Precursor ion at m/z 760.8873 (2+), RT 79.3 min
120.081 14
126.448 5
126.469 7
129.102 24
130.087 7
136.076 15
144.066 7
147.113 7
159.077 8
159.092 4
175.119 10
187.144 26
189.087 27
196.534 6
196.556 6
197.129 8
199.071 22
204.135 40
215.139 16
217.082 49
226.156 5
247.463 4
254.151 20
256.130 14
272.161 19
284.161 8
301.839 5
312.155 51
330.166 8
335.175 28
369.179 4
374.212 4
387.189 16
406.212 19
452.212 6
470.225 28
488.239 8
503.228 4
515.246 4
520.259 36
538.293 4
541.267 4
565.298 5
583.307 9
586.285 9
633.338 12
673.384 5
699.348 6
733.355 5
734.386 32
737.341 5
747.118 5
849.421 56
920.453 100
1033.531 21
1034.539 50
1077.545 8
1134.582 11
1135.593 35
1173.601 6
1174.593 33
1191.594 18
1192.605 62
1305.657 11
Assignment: DTLGTLADTLNAMGK
Estimated confidence: very high
Formula: C63H109N17O24S
Calculated mass: 1519.7552 Da
Mass error: +3.2 ppm
Matched intensity: 70%
Bonds covered: 13 of 14
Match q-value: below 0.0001
Protein match: Uncharacterized protein (SMACR_01936, A0A8S8ZI57)
Position in protein: 259-273
Precursor neutral mass: 1519.760 Da
Order not fixed by the main ion series: D1-T2
Ion assignments: [(147.11, "y1"), (204.14, "y2"), (335.18, "y3"), (406.21, "y4"), (520.26, "y5"), (633.34, "y6"), (734.39, "y7"), (849.42, "y8"), (920.45, "y9"), (1033.53, "y10"), (1134.58, "y11"), (1191.59, "y12"), (217.08, "b2"), (330.17, "b3"), (387.19, "b4"), (488.24, "b5"), (129.10, "y1-H2O"), (130.09, "y1-NH3"), (503.23, "y5-NH3"), (452.21, "y9-NH3++"), (1173.60, "y12-H2O"), (1174.59, "y12-NH3"), (199.07, "b2-H2O"), (312.16, "b3-H2O"), (369.18, "b4-H2O"), (470.23, "b5-H2O"), (583.31, "b6-H2O"), (189.09, "a2"), (159.08, "int. GT"), (187.14, "int. TL-CO"), (197.13, "int. TL-H2O"), (215.14, "int. TL"), (254.15, "int. TLG-H2O"), (272.16, "int. TLG")]

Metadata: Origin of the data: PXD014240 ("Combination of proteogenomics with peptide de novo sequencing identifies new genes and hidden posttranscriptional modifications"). Organism: Sordaria macrospora. The sample was digested using trypsin.